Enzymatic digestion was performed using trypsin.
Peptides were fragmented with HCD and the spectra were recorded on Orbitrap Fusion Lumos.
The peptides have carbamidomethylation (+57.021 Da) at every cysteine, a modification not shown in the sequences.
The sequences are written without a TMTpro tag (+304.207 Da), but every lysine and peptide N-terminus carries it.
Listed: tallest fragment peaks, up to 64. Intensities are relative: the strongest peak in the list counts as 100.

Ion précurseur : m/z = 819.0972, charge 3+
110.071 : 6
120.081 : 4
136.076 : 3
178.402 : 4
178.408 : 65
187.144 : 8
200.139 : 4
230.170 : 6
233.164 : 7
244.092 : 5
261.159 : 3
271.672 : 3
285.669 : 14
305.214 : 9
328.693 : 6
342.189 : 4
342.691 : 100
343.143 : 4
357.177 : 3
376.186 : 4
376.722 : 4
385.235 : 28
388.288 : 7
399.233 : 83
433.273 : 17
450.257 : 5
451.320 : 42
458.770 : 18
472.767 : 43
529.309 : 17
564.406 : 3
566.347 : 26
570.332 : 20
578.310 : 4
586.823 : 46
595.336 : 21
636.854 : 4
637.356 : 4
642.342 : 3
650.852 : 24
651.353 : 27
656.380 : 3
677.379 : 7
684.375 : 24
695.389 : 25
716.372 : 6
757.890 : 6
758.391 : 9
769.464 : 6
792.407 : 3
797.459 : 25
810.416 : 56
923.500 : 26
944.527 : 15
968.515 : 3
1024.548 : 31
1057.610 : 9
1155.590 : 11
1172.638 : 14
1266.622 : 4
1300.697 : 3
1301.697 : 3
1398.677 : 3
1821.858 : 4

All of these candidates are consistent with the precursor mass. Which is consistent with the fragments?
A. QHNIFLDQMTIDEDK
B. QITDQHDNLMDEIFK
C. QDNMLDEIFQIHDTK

A (QHNIFLDQMTIDEDK).

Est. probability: 0.99
Peak annotations:
- 342.691: b3 2+
- 399.233: b4 2+
- 810.416: y4
- 586.823: b7 2+
- 472.767: b5 2+
- 451.320: y1
- 1024.548: y6
- 651.353: b8 2+ isotope
- 923.500: y5
- 566.347: y2
- 695.389: y3
- 797.459: b4
- 684.375: b3
- 650.852: b8 2+
- 570.332: b2
- 529.309: b6 2+
- 433.273: b1
- 944.527: b5
- 1172.638: b7
- 285.669: b2 2+
- 1155.590: y7
- 1057.610: b6
- 758.391: b10-H2O 2+ isotope
- 305.214: intact tag
- 677.379: y3-H2O
- 233.164: internal IF-CO
- 769.464: a4
- 757.890: b10-H2O 2+
- 110.071: Imm-H
- 716.372: b9 2+
- 244.092: internal DQ
- 1266.622: y8-NH3
- 376.186: internal FLD
- 578.310: b7-NH3 2+
- 120.081: Imm-F
- 1301.697: b8 isotope
- 1300.697: b8
- 656.380: a3
- 357.177: internal LDQ
- 261.159: internal IF
- 792.407: y4-H2O
- 642.342: b8-NH3 2+
- 1398.677: y9